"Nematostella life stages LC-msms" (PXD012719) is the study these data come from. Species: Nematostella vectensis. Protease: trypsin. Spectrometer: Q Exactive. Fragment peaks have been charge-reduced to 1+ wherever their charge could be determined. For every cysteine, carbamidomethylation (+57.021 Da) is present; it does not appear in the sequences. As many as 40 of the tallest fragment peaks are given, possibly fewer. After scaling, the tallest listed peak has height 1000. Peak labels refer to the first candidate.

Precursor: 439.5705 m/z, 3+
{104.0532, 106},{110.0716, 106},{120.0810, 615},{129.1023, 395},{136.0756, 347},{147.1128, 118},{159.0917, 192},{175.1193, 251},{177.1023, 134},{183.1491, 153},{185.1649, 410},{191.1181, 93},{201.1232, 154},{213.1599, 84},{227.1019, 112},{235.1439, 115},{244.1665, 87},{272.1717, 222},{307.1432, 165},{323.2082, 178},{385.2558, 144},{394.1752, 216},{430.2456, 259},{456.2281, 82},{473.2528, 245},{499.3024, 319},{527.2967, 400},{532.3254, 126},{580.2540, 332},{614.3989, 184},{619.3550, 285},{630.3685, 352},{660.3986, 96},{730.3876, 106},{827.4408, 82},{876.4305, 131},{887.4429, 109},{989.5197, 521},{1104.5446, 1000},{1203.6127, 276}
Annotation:
175.1193: y1+ +R
630.3685: y5+
876.4305: y7+ +MD
989.5197: y8+ +L
1104.5446: y9+ +D
1203.6127: y10+ +V
213.1599: b2+ +LV
185.1649: a2+
104.0532: imm M
Hits:
- LVDLMDEGIRR	very strong
PTMs: none
Molecular formula: C55H97N17O18S
Calculated mass: 1315.6918 Da
Precursor error: -1.6 ppm
Matched intensity: 34%
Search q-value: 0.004
Neutral mass: 1315.690 Da
Residues whose order the peaks leave open: M5-D6, E7-R10